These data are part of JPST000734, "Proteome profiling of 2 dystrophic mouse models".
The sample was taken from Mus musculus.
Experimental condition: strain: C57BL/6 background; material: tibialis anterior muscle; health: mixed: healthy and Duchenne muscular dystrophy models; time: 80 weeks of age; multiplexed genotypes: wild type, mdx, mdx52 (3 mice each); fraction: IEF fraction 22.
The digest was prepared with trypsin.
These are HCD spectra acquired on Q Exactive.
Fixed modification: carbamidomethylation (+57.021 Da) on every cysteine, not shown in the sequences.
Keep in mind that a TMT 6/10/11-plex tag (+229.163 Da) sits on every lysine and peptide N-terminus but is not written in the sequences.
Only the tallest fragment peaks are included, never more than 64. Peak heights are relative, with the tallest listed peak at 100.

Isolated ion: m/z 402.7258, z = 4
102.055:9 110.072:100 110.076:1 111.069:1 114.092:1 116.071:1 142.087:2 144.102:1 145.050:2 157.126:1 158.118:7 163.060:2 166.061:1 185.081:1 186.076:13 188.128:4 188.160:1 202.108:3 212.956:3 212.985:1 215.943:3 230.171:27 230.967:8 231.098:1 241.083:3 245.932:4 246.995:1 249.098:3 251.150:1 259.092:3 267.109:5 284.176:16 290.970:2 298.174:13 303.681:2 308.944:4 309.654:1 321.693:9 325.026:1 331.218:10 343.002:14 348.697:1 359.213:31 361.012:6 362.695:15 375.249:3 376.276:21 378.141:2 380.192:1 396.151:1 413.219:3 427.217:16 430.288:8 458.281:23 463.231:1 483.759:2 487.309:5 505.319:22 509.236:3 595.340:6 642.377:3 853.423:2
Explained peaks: 376.276 = y1+ +K; 505.319 = y2+ +E; 642.377 = y3+ +H; 321.693 = y3++; 359.213 = b1+ +E; 458.281 = b2+ +V; 595.340 = b3+ +H; 298.174 = b3++; 362.695 = b4++ +E; 853.423 = b5+ +E; 427.217 = b5++; 483.759 = b6++ +L; 487.309 = y2-H2O+; 331.218 = a1+; 430.288 = a2+; 231.098 = int EE-CO; 241.083 = int EE-H2O; 249.098 = int HE-H2O; 251.150 = int LH; 259.092 = int EE; 267.109 = int HE; 378.141 = int HEE-H2O; 380.192 = int ELH; 396.151 = int HEE; 509.236 = int HEEL; 102.055 = imm(E); 110.072 = imm(H); 230.171 = cleaved tag
Possible peptides:
1. EVHEELHEK, 99%
Error: +1.3 ppm | Explained intensity: 74% | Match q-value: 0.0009 | From protein: Titin (Ttn, A2ASS6) | Organism: Mus musculus | Residues the ladder does not order: none